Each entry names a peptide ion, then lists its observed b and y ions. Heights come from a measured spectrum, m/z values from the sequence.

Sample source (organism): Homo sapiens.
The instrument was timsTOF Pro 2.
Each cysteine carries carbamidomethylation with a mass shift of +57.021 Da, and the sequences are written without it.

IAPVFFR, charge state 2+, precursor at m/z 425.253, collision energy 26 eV
322.19 20 y2
381.25 5 b4
469.26 63 y3
568.32 72 y4
665.38 100 y5
675.39 18 b6
736.41 29 y6

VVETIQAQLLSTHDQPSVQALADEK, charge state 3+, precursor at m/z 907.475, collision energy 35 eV
328.19 31 b3
429.23 32 b4
529.28 17 y10++
542.32 19 b5
593.31 9 y11++
646.34 8 y6
670.38 21 b6
719.35 30 y13++
741.41 23 b7
768.41 19 b14++
769.88 25 y14++
813.39 9 y15++
832.44 52 b15++
869.47 13 b8
869.93 45 y16++
873.47 21 y8
924.48 22 b17++
926.48 23 y17++
960.50 8 y9
982.56 4 b9
990.51 10 y18++
1026.02 100 y19++
1057.55 16 y10
1090.05 39 y20++
1095.64 11 b10
1130.10 26 b21++
1146.60 16 y21++
1165.62 8 b22++
1197.12 20 y22++
1223.13 4 b23++
1261.64 28 y23++
1625.78 9 y15

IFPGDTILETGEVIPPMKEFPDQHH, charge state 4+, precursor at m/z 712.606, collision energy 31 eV
261.16 37 b2
293.14 7 y2
421.19 27 y3
530.26 15 b5
536.22 40 y4
631.31 39 b6
633.27 31 y5
633.29 32 y10++
681.82 100 y11++
738.36 13 y12++
744.39 37 b7
852.41 53 y14++
857.48 27 b8
880.92 41 y15++
909.38 14 y7
931.45 62 y16++
986.52 32 b9
995.97 39 y17++
1037.48 16 y8
1052.51 29 y18++
1109.05 32 y19++
1265.57 15 y10
1273.63 17 b12

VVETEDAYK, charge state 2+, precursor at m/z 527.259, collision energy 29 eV
199.14 4 b2
310.18 6 y2
328.19 4 b3
381.21 7 y3
496.24 12 y4
625.28 12 y5
673.30 4 b6
726.33 35 y6
855.37 100 y7
907.40 4 b8
954.44 23 y8

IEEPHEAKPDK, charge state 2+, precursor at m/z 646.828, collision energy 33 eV
243.13 76 b2
262.14 27 y2
359.19 65 y3
372.18 61 b3
469.23 24 b4
487.29 20 y4
558.32 39 y5
606.29 16 b5
687.37 45 y6
735.33 31 b6
806.37 18 b7
824.43 47 y7
921.48 100 y8
934.46 60 b8
1031.52 12 b9
1050.52 48 y9
1146.54 25 b10
1179.56 22 y10

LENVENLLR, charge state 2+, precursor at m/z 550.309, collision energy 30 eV
288.20 2 y2
357.18 6 b3
456.25 10 b4
515.33 4 y4
644.37 100 y5
699.33 2 b6
812.41 3 b7
857.48 4 y7
925.50 2 b8
986.53 6 y8

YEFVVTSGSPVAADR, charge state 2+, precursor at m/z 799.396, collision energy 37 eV
361.18 33 y3
432.22 16 y4
440.18 28 b3
539.25 29 b4
628.34 30 y6
638.32 49 b5
715.37 38 y7
739.37 14 b6
772.39 51 y8
826.40 29 b7
859.43 26 y9
960.47 100 y10
970.45 16 b9
1059.54 21 y11
1067.50 29 b10
1158.61 14 y12
1166.57 6 b11
1237.61 26 b12
1305.68 21 y13
1423.67 27 b14

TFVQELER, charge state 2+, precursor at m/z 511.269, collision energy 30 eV
249.12 14 b2
304.16 8 y2
348.19 7 b3
417.25 12 y3
476.25 3 b4
546.29 38 y4
605.29 5 b5
674.35 100 y5
773.42 84 y6
920.48 6 y7